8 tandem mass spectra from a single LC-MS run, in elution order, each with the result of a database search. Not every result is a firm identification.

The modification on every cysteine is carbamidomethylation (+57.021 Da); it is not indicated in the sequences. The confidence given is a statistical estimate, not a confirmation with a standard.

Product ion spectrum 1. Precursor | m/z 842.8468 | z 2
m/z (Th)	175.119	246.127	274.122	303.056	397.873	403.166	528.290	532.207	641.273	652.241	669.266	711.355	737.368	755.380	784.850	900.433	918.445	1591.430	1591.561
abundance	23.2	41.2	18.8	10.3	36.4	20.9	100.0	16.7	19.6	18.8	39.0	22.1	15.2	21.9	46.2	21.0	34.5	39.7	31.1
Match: CLEEHYGTS[+79.9663]PGQAR 90% or CLEEHYGT[+79.9663]SPGQAR 5%
The site of the modification is ambiguous.
Bonds covered: 6 of 13
Source protein: Breast cancer anti-estrogen resistance protein 3 (BCAR3, O75815)
Explained peaks for the leading candidate:
  175.119 y1
  246.127 a2
  274.122 b2
  403.166 b3
  528.290 y5
  532.207 b4
  641.273 a5
  669.266 b5
  755.380 y8-H3PO4
  918.445 y9-H3PO4

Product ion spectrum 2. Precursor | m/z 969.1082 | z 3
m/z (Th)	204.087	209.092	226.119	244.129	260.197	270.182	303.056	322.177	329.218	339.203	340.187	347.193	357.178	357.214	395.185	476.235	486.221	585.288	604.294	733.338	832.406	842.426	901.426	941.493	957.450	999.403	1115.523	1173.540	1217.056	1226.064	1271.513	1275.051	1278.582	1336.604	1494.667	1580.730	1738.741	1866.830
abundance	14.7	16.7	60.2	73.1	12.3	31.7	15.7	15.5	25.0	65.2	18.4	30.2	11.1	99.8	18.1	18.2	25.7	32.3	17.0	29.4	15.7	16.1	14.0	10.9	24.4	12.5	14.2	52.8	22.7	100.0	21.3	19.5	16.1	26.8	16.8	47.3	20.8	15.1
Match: DKLPSTAEVKEDSAYGSQS[+79.9663]VEQEAEK 95%
Bonds covered: 11 of 25
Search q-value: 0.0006
Source protein: Nuclear factor NF-kappa-B p100 subunit (NFKB2, Q00653)
Explained peaks:
  226.119 b2-H2O
  244.129 b2
  329.218 a3
  339.203 b3-H2O
  340.187 b3-NH3
  347.193 y3
  357.178 internal VEQ
  357.214 b3
  476.235 y4
  486.221 internal VEQE
  585.288 internal PSTAEV
  604.294 y5
  733.338 y6
  832.406 y7
  842.426 b8
  901.426 y8-H3PO4
  941.493 b9
  999.403 y8
  1173.540 y11-H3PO4
  1226.064 y23-H3PO4 2+
  1271.513 y11
  1275.051 y23 2+
  1336.604 y12-H3PO4
  1494.667 y14-H3PO4
  1738.741 y16-H3PO4
  1866.830 y17-H3PO4

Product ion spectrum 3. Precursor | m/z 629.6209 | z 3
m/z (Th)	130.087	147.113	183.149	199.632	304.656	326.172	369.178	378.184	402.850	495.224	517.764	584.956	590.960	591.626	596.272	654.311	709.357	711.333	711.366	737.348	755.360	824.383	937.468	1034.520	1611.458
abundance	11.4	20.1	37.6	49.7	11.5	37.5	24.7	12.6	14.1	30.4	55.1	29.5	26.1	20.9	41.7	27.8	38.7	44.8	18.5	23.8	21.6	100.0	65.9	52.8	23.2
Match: S[+79.9663]SFRGHTPLDLTCSTK 55% or SS[+79.9663]FRGHTPLDLTCSTK 45%
The site of the modification is ambiguous.
Source protein: Nuclear factor NF-kappa-B p100 subunit (NFKB2, Q00653)
Explained peaks for the leading candidate:
  130.087 y1-NH3
  147.113 y1
  326.172 internal PLD
  378.184 b7-H3PO4 2+
  495.224 y4
  517.764 y9 2+
  596.272 y5
  654.311 b6-H3PO4
  709.357 y6
  755.360 b7-H3PO4
  824.383 y7
  937.468 y8
  1034.520 y9

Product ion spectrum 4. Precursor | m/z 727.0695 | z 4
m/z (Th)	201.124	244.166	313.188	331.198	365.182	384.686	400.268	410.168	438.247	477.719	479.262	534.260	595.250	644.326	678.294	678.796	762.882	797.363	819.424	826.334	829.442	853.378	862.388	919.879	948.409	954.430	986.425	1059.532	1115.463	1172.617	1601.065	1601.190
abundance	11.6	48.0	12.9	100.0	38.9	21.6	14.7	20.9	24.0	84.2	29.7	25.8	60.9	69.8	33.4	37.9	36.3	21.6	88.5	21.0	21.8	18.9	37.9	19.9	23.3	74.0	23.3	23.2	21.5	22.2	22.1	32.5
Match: KTAHNSEADLEESFNEHELEPSS[+79.9663]PK 65% or KTAHNSEADLEESFNEHELEPS[+79.9663]SPK 20%
The site of the modification is ambiguous.
Source protein: PHD finger protein 6 (PHF6, Q8IWS0)
Explained peaks for the leading candidate:
  244.166 y2
  313.188 y3-H3PO4
  384.686 b7 2+
  438.247 b4
  477.719 b9 2+
  534.260 b10 2+
  595.250 y5
  919.879 y15 2+
  948.409 y8-H2O
  954.430 b9

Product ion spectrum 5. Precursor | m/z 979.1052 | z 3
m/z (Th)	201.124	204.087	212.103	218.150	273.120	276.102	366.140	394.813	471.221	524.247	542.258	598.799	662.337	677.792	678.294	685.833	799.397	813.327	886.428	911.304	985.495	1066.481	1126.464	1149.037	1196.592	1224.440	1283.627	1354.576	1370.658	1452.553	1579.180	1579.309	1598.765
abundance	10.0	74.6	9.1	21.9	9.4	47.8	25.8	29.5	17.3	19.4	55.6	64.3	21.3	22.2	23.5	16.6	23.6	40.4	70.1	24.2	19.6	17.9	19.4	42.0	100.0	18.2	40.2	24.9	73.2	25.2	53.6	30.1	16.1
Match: TPTGNAPSS[+79.9663]ESDIDISSPNVSHDESIAK 35% or TPTGNAPS[+79.9663]SESDIDISSPNVSHDESIAK 30% or TPTGNAPSSES[+79.9663]DIDISSPNVSHDESIAK 25%
The site of the modification is ambiguous.
Source protein: Histone acetyltransferase KAT7 (KAT7, O95251)
Explained peaks for the leading candidate:
  201.124 y2-NH3
  212.103 internal PN
  218.150 y2
  273.120 internal TGN
  471.221 b5
  524.247 b6-H2O
  542.258 b6
  598.799 y11 2+
  662.337 y6
  685.833 y13 2+
  799.397 y7
  886.428 y8
  985.495 y9
  1126.464 b12-H3PO4
  1196.592 y11
  1224.440 b12
  1283.627 y12
  1354.576 b14-H3PO4
  1370.658 y13
  1452.553 b14
  1598.765 y15

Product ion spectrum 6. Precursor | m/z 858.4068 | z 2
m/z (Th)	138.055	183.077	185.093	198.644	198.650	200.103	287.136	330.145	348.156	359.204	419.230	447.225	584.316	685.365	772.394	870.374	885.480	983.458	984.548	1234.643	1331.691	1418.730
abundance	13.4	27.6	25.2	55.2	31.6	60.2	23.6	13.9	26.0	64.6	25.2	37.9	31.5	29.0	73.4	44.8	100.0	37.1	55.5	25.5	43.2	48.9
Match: AQSPSYVISTGVS[+79.9663]PSR 98%
Bonds covered: 5 of 15
Source protein: Plakophilin-4 (PKP4, Q99569)
Explained peaks:
  183.077 b2-NH3
  185.093 internal SP
  200.103 b2
  287.136 b3
  330.145 internal PSY-H2O
  348.156 internal PSY
  359.204 y3
  447.225 internal PSYV
  584.316 y6-H3PO4
  685.365 y7-H3PO4
  772.394 y8-H3PO4
  870.374 y8
  885.480 y9-H3PO4
  983.458 y9
  984.548 y10-H3PO4
  1234.643 y12-H3PO4
  1331.691 y13-H3PO4
  1418.730 y14-H3PO4

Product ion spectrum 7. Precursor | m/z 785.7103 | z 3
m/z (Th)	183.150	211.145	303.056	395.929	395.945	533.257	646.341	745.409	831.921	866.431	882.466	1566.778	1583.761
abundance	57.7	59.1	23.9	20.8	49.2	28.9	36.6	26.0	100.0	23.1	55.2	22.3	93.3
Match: LPISDS[+79.9663]PPDTQEIHVIEQEK 85%
Bonds covered: 6 of 19
Source protein: Protein ELYS (AHCTF1, Q8WYP5)
Explained peaks:
  183.150 a2
  211.145 b2
  533.257 y4
  646.341 y5
  745.409 y6
  831.921 y14 2+
  866.431 y15-H3PO4 2+
  882.466 y7

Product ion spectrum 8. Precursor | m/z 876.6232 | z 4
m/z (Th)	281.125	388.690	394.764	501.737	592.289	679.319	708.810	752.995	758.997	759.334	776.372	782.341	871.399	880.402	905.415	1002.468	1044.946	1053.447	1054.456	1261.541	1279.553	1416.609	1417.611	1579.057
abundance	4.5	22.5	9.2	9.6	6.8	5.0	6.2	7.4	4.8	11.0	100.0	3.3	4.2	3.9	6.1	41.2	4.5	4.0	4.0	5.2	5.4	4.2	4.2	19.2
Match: ELCDDEKEFIHFPVCEGTS[+79.9663]QPEPSCSAVR 60% or ELCDDEKEFIHFPVCEGT[+79.9663]SQPEPSCSAVR 30%
The site of the modification is ambiguous.
Source protein: Myb/SANT-like DNA-binding domain-containing protein 3 (MSANTD3, Q96H12)
Explained peaks for the leading candidate:
  388.690 y7 2+
  501.737 y9 2+
  592.289 y5
  679.319 y6
  708.810 b11 2+
  776.372 y7
  782.341 b12 2+
  871.399 b14-H2O 2+
  880.402 b14 2+
  905.415 y8
  1002.468 y9
  1044.946 b17-NH3 2+
  1053.447 b17 2+
  1261.541 b10-H2O
  1279.553 b10
  1416.609 b11
  1417.611 b11 isotope

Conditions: The sample was obtained from Homo sapiens. Experimental condition: strain: U2OS; material: cells; genotype: stable HA-RelA expression; treatment: etoposide; dose: 50 µM; time: 30 min; medium: DMEM with 10% FBS; extract: anti-HA RelA immunoprecipitation, TiO2 phosphopeptide enrichment. Protein cleavage by trypsin. Peptides were fragmented with HCD and the spectra were recorded on Q Exactive HF.